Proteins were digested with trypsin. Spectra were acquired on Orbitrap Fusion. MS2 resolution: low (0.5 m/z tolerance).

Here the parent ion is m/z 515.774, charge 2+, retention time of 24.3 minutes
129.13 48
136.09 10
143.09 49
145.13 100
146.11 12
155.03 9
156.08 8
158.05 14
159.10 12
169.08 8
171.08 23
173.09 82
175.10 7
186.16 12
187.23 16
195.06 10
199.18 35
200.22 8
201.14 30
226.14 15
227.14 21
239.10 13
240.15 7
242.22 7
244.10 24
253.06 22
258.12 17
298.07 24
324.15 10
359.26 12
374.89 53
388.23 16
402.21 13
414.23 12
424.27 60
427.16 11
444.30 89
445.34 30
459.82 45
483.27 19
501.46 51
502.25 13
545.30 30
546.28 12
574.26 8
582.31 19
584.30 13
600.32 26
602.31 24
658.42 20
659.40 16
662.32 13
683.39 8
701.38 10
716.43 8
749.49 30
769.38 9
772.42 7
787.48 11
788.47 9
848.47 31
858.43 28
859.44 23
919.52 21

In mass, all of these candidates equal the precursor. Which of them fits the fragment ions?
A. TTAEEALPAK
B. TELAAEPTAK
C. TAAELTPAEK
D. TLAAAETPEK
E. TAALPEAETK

Best fit: C

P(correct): 99%
Fragment matches:
- y4, 444.30
- y5, 545.30
- y6, 658.42
- y7, 787.48
- y8, 858.43
- b2, 173.09
- b3, 244.10
- y1-H2O, 129.13
- y2-H2O, 258.12
- y7-H2O, 769.38
- b2-H2O, 155.03
- b3-H2O, 226.14
- a2, 145.13
- y4 13C, 445.34
- y5 13C, 546.28